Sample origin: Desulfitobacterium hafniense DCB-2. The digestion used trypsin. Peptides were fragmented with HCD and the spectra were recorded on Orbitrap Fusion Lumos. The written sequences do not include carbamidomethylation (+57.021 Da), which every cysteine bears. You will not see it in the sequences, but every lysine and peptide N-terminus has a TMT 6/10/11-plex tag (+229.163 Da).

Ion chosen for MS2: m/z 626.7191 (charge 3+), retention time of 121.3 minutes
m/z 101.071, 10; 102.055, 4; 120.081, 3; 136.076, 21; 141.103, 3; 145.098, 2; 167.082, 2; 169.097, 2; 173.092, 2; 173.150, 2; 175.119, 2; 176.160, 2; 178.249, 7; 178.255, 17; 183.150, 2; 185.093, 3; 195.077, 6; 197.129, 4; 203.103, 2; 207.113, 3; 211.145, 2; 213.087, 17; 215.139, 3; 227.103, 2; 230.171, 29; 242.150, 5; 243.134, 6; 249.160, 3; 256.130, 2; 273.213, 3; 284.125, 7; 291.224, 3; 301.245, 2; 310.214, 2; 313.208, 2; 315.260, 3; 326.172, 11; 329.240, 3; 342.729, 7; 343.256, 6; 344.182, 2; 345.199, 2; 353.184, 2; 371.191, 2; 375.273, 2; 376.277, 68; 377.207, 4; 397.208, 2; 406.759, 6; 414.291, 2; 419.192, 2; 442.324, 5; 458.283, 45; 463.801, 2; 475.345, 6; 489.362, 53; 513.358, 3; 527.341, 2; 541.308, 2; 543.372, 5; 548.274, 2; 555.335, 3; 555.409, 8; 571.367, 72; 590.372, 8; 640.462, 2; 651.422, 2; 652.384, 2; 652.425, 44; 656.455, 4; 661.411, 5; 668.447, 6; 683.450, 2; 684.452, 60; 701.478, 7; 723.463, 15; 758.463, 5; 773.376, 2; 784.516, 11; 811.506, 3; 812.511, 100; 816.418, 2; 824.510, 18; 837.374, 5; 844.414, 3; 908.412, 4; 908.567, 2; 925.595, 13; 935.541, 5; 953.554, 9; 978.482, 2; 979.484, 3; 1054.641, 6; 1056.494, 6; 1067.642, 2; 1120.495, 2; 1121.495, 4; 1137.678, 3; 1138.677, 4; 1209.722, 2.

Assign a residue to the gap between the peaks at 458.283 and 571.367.
It works out to 113.084, which fits leucine or isoleucine (L/I) (residue mass 113.084).

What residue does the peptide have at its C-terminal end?
K, that is, lysine.

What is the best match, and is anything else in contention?
IDILQIETAYLK (confident, 99%)

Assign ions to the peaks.
immonium Q at 101.071, immonium E at 102.055, immonium Y at 136.076, int(TA-CO) at 145.098, int(TA) at 173.092, int(IE-CO) at 215.139, intact tag at 230.171, int(LQ) at 242.150, int(IE) at 243.134, a(1) at 315.260, int(IET-H2O) at 326.172, b(1) at 343.256, int(IET) at 344.182, int(QIE-H2O) at 353.184, int(QIE) at 371.191, y(1) at 376.277, b(2) at 458.283, y(2) at 489.362, a(3) at 543.372, b(3) at 571.367, y(3) at 652.425, a(4) at 656.455, b(4) at 684.452, y(4) at 723.463, a(5) at 784.516, b(5) at 812.511, y(5) at 824.510, b(6)-NH3 at 908.567, b(6) at 925.595, y(6)-H2O at 935.541, y(6) at 953.554, b(7) at 1054.641, b(8)-H2O at 1137.678, b(8)-H2O isotope at 1138.677

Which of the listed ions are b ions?
b1, b2, b3, b4, b5, b6 and b7.

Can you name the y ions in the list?
y1, y2, y3, y4, y5 and y6.

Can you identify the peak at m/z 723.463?
You are looking at y(4) at m/z 723.463, which corresponds to the last 4 residues (AYLK), charge 1+.

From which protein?
Uncharacterized protein (Dhaf_3732, B8FRI8), residues 226 to 237.